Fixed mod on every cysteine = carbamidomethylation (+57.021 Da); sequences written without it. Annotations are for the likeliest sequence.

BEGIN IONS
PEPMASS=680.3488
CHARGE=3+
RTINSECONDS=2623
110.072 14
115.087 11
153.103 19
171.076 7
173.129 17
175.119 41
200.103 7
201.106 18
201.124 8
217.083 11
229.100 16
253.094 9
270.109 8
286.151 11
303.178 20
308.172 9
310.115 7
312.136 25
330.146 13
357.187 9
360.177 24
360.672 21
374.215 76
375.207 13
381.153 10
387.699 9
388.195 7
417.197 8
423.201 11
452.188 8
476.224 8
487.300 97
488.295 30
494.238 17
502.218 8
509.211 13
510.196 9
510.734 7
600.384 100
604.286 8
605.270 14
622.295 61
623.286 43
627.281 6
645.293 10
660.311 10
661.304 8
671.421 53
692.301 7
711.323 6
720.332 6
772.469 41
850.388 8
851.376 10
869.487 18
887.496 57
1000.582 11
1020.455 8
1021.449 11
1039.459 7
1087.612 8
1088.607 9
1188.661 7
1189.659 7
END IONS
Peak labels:
175.119 y1 +R
303.178 y2 +Q
374.215 y3 +A
487.300 y4 +L
600.384 y5 +I
671.421 y6 +A
772.469 y7 +T
887.496 y8 +D
1000.582 y9 +L
1087.612 y10 +S
1188.661 y11 +T
308.172 b3 +LGH
423.201 b4 +D
494.238 b5 +A
622.295 b6 +Q
360.177 b7²⁺ +P
850.388 b8 +M
476.224 b9²⁺ +T
286.151 y2-NH3
357.187 y3-NH3
869.487 y8-H2O
153.103 b2-H2O
604.286 b6-H2O
605.270 b6-NH3
1020.455 b10-H2O
1021.449 b10-NH3
510.734 b10-H2O²⁺
711.323 b14-NH3²⁺
173.129 internal-SL-CO
200.103 internal-AQ
201.106 internal-PM-CO
201.124 internal-SL
217.083 internal-DT
229.100 internal-PM
253.094 internal-HD
310.115 internal-GHD
312.136 internal-PMT-H2O
330.146 internal-PMT
381.153 internal-GHDA
417.197 internal-TSLD
452.188 internal-HDAQ
645.293 internal-PMTSLD
110.072 immonium H
1088.607 y10+i
1189.659 y11+i
First choice: LGHDAQPMTSLDTAILAQR isolated at M+1
Estimated probability: 65%
Next best: LGHDAQ[+0.9840]PMTSLDTAILAQR - 25%
Deamidation and a 13C precursor both add about 1 Da.
Protein: Serine/threonine-protein kinase 40 (STK40, Q8N2I9); Species: Homo sapiens

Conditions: The biological material was derived from Homo sapiens. The enzyme used for digestion was trypsin. The data were collected using HCD fragmentation.